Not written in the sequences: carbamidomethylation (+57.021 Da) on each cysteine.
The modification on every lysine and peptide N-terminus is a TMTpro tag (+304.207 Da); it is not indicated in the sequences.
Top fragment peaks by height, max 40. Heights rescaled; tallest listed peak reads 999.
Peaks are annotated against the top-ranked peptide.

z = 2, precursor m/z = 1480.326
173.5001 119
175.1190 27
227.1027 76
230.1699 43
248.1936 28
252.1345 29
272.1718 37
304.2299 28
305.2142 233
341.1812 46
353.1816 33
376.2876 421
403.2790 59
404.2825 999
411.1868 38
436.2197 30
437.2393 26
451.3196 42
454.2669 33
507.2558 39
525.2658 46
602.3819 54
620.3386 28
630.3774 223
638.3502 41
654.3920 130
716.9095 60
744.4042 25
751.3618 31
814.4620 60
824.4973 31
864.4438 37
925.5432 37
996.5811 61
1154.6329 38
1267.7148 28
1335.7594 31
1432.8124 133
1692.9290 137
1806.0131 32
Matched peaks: 175.1190 [y1 +R], 272.1718 [y2 +P], 654.3920 [y6], 824.4973 [y8 +GL], 925.5432 [y9 +T], 996.5811 [y10 +A], 1335.7594 [y13 +PLE], 1432.8124 [y14 +P], 716.9095 [y14(2+)], 1692.9290 [y16 +PY], 1806.0131 [y17 +L], 404.2825 [b1 +V], 630.3774 [b3 +PE], 814.4620 [b5 +PS], 1154.6329 [b9], 1267.7148 [b10 +L], 376.2876 [a1], 602.3819 [a3], 227.1027 [internal-PE], 341.1812 [internal-PATA], 353.1816 [internal-PSPA], 411.1868 [internal-PEPS], 437.2393 [internal-PPLE], 454.2669 [internal-PATAL], 525.2658 [internal-PSPATA], 305.2142 [tag ion]
Leading candidate: VPEPSPATALPYPPLEATGLPSVVPR [0.99]
Formula: C131[13C]7H220N30[15N]2O39; Backbone bonds with an ion: 13 of 25; Protein match: VPS37B subunit of ESCRT-I (Vps37b, A0A8I6ACY9); Position in protein: 185-210; Neutral mass: 2958.637 Da; Stretches of unproven order: P2-E3, P4-S5, P6-A9, P11-Y12, P14-E16, G19-L20, P21-V24

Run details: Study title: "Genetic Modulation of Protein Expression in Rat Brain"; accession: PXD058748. Species sampled: Rattus norvegicus. Sample conditions: material: whole brain. Enzyme: trypsin. Note that the data were acquired on Orbitrap Fusion with HCD fragmentation.